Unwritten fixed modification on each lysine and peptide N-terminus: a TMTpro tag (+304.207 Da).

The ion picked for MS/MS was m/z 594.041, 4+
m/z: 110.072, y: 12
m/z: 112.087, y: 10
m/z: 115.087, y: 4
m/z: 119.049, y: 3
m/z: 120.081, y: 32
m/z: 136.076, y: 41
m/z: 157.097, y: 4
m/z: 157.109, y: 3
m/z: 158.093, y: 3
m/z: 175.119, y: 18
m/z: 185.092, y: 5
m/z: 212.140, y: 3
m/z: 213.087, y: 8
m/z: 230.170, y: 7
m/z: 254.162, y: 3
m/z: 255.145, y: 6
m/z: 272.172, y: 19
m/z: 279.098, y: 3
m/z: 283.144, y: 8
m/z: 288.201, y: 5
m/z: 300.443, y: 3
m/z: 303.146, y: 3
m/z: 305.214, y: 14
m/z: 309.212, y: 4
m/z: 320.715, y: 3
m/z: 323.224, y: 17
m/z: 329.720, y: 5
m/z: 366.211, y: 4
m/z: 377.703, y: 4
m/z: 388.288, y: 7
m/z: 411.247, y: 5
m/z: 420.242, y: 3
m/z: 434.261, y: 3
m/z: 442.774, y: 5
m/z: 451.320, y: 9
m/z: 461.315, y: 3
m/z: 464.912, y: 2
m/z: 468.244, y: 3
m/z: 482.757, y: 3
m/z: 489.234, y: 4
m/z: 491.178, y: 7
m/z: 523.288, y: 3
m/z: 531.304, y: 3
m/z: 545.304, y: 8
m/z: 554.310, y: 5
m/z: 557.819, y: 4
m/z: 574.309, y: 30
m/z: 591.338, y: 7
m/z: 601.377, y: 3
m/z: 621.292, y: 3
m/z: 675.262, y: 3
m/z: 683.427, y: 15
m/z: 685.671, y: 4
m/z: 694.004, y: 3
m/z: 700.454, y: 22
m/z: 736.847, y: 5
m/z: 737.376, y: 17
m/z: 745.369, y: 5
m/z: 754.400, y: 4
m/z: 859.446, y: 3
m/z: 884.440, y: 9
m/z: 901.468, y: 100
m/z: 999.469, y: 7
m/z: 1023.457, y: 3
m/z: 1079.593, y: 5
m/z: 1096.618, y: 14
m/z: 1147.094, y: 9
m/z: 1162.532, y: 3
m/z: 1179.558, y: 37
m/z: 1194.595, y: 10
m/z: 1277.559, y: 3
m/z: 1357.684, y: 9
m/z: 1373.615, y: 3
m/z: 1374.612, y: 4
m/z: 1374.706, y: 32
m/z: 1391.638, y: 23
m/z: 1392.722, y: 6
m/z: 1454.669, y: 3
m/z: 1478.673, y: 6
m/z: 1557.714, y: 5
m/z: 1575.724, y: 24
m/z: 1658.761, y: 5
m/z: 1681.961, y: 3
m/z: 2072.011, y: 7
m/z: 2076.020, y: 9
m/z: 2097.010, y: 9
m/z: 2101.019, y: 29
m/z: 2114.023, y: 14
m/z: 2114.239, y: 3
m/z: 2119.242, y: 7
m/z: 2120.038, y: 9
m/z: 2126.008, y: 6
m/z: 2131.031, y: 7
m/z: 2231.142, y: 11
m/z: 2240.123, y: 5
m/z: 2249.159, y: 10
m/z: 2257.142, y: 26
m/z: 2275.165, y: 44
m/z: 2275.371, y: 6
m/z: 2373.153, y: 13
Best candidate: RRT(ph)PSPDYDFYYRPR
Match confidence: 85%
Not ruled out: RRTPS(ph)PDYDFYYRPR, 15%
Localization is not certain.
PTMs: phosphorylation on T3 | Chemical formula: C98[13C]7H155N28[15N]2O31P | Bonds covered: 11 of 14 | Source protein: Titin (TTN, Q8WZ42) | Protein positions: 32996-33010 | Precursor neutral mass: 2372.135 Da | Stretches of unproven order: P6-D7, Y8-D9, Y12-R13
Identified fragments, taking the likeliest candidate:
112.087  R-NH3 immonium
120.081  F immonium
136.076  Y immonium
157.097  PS-CO internal
157.109  y1-H2O
158.093  y1-NH3
175.119  y1
185.092  PS internal
213.087  PD internal
254.162  y2-H2O
255.145  y2-NH3
272.172  y2
279.098  DY internal
305.214  cleaved tag
309.212  b2++
377.703  y5++
411.247  y3-NH3
442.774  b5-H3PO4++
461.315  b1
482.757  b5-H2O++
491.178  PDYD internal
574.309  y4-NH3
591.338  y4
675.262  PSPDYD internal
700.454  b3-H3PO4
736.847  b9++
737.376  y5-NH3
754.400  y5
884.440  y6-NH3
901.468  y6
999.469  y7-NH3
1096.618  b7-H3PO4
1162.532  y8-NH3
1179.558  y8
1194.595  b7
1277.559  y9-NH3
1374.612  y10-NH3
1374.706  b9-H3PO4
1391.638  y10
1454.669  b9-H2O
1478.673  y11
1557.714  y12-H2O
1575.724  y12
1658.761  y13-H3PO4
2373.153  parent

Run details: The sample analysed here came from Homo sapiens. Sample conditions: material: left ventricular myocardium. Proteins were digested with trypsin. For these measurements the instrument was Q Exactive HF-X. Charge deconvolution was applied to those fragments whose charge was readable.